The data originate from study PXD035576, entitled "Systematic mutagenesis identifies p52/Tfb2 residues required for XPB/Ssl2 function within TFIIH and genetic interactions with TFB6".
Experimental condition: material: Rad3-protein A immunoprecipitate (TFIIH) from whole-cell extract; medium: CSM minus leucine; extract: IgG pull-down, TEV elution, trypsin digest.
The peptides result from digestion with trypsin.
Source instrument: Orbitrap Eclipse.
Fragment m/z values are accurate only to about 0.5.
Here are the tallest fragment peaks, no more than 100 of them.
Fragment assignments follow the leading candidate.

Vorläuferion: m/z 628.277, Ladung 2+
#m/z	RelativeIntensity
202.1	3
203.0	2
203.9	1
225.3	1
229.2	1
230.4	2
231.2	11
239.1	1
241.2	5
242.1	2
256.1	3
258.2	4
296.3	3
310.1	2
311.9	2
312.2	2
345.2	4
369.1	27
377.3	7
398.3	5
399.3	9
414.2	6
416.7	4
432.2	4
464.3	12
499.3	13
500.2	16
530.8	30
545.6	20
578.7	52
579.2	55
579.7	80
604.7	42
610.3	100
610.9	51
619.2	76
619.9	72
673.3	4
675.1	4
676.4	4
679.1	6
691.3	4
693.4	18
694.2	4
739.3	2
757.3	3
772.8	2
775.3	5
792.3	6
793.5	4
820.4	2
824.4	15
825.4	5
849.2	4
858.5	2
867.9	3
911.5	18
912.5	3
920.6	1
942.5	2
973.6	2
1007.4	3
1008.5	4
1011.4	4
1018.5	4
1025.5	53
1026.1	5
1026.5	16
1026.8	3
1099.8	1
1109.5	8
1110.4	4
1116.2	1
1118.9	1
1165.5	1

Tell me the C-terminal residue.
It is lysine (K).

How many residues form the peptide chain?
A total of 11 residues.

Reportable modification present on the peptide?
No modifications to list.

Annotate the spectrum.
precursor-H2O 2+ 619.2 | y9 1025.5 | y6 693.4 | y8 911.5 | y7 824.4 | y4 464.3 | b2 231.2 | b10 1109.5 | y3 377.3 | b7 792.3 | b4-H2O 414.2 | y7 M+1 825.4 | b7-NH3 775.3 | b3 345.2 | b10 M+1 1110.4 | y6 M+1 694.2 | b4 432.2 | b6-H2O 673.3 | b6 691.3 | y9-NH3 1008.5 | y2-H2O 258.2 | b7 M+1 793.5 | y8 M+1 912.5

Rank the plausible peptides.
TENSMQTSTEK
Posterior probability: 99%
Other candidates: n/a

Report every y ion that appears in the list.
y3, y4, y6, y7, y8 and y9.